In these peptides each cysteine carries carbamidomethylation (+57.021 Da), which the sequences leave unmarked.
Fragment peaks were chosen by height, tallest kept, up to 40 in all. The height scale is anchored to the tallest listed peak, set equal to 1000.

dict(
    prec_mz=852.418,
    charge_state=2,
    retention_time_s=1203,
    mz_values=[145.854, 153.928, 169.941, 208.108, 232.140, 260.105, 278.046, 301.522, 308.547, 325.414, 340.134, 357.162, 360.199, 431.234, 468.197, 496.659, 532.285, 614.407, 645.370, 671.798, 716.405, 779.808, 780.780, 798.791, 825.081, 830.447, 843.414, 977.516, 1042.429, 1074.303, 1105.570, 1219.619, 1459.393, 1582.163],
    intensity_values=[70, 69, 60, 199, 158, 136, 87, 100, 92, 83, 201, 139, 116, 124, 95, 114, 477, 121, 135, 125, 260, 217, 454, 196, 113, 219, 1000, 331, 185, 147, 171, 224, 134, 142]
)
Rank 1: QPMQNQFNAITAQGR
Reliability: very high, 99%
Lower-ranked matches: none in contention
Modifications: none; Share of listed intensity explained: 60%; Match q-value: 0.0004; Precursor neutral mass: 1702.821 Da; Order not fixed by the main ion series: Q1-M3, G14-R15
Interpreted peaks: y2+ = 232.140; y3+ = 360.199; y4+ = 431.234; y5+ = 532.285; y6+ = 645.370; y7+ = 716.405; y8+ = 830.447; y9+ = 977.516; y10+ = 1105.570; y11+ = 1219.619; b3+ = 357.162; b2-H2O+ = 208.108; b3-NH3+ = 340.134; prec-H2O++ = 843.414; int. MQ = 260.105

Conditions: Recorded for this sample: organism: Arabidopsis thaliana; strain: Columbia; material: native 2D gel piece of submerged culture medium; genotype: wild type; medium: B5 liquid medium with 1% sucrose; extract: in-gel Lys-C/trypsin digest. Protease used: trypsin. Precursors were fragmented using HCD; instrument: Q Exactive.